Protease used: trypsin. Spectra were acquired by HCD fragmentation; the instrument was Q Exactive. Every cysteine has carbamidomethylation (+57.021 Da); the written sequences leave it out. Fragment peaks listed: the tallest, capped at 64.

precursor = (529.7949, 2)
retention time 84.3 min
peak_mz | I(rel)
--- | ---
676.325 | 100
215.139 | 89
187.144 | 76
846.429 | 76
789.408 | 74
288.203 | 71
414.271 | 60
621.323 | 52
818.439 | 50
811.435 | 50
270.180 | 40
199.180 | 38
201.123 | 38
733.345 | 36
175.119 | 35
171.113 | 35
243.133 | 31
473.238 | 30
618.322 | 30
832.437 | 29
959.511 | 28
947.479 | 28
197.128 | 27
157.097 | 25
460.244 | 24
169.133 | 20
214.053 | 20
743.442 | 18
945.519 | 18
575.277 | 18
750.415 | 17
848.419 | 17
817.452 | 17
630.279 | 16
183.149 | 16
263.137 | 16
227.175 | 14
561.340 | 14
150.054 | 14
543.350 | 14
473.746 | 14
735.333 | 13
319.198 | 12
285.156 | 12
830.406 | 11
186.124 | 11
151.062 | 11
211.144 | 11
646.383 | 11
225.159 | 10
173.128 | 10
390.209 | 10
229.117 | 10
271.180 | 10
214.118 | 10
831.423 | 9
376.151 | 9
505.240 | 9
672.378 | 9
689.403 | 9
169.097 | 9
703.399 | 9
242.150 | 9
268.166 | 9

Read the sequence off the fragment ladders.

Neutral mass 1057.575 Da (precursor m/z 529.7949, 2+).

From a start of water plus a proton (19.018), the y ions read from the C-terminal end:
y1 175.119: +156.101 = R
y2 288.203: +113.084 = L/I
y? 575.277: +287.074 = a gap, not read here
y? 676.325: +101.048 = T
y? 789.408: +113.083 = L/I
y? 959.511: +170.103 = a gap, perhaps A + V, or G + L/I
Difference between MH+ and the last y ion: 99.07 = V

b series from the N-terminal end, starting value H+ (1.007):
b? 157.097: +156.090 = a gap, perhaps R, or G + V
b? 270.180: +113.083 = L/I

Joining the ladders at b 157.097 and y 959.511: 57.02 = G

These steps get as far as VGLLT[287.074 Da]LR, leaving the gaps open. Each L may be isoleucine.

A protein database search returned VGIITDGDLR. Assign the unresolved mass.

287.074 Da is DGD, whose residues add up to 287.075.
Whole peptide: calculated 1057.577 Da, measured 1057.575.

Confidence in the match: near certain, 99%
Ions assigned: y6 (676.325), y7 (789.408), y2 (288.203), b3 (270.180), y1 (175.119), y9 (959.511), b2 (157.097), y5 (575.277)